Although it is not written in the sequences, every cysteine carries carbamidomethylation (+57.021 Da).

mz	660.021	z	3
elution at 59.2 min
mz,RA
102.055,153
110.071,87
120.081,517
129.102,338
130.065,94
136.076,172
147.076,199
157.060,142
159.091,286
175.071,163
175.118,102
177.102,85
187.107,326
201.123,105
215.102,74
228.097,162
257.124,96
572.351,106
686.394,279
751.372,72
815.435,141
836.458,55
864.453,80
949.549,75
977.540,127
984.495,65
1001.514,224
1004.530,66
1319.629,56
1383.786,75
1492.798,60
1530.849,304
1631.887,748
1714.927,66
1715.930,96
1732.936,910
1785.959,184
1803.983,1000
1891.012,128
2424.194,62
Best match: SSATTFRLLWENGNLLR - 0.99
Mods: none; Theoretical neutral mass: 1977.0432 Da; Matched intensity: 78%
What each peak is: 102.055 (E immonium), 120.081 (F immonium), 147.076 (a2), 157.060 (b2-H2O), 159.091 (W immonium), 175.071 (b2), 175.118 (y1), 228.097 (b3-H2O), 572.351 (y5), 686.394 (y6), 751.372 (b7), 815.435 (y7), 836.458 (a8), 864.453 (b8), 949.549 (a9), 977.540 (b9), 984.495 (y8-NH3), 1001.514 (y8), 1383.786 (y11), 1530.849 (y12), 1631.887 (y13), 1714.927 (y14-H2O), 1715.930 (y14-NH3), 1732.936 (y14), 1803.983 (y15), 1891.012 (y16)

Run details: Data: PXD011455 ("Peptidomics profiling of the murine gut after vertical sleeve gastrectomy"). The sample under study is from Mus musculus. No enzymatic digestion preceded the measurement of these peptides. For these measurements the instrument was Q Exactive.